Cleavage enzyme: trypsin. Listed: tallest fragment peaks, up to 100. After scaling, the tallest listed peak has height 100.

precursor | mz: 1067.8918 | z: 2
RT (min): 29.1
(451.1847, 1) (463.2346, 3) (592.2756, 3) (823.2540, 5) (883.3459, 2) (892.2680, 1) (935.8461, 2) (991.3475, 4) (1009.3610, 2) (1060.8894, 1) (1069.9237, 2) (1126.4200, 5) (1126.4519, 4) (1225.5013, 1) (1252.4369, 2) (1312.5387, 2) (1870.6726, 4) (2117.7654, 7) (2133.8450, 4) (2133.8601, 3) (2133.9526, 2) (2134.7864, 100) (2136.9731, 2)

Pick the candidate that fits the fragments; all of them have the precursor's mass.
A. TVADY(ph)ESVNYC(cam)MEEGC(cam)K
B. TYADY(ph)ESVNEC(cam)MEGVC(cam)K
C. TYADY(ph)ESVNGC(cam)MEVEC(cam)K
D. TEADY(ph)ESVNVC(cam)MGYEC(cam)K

Option B: TYADY(ph)ESVNEC(cam)MEGVC(cam)K.

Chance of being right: 0.99
Fragment matches: b(4) = 451.1847; y(4) = 463.2346; y(5) = 592.2756; b(6) = 823.2540; y(7) = 883.3459; b(7)-H2O = 892.2680; y(15)++ = 935.8461; b(8)-H2O = 991.3475; b(8) = 1009.3610; y(9) = 1126.4200; y(10) = 1225.5013; b(10) = 1252.4369; y(11) = 1312.5387; y(15) = 1870.6726; parent = 2134.7864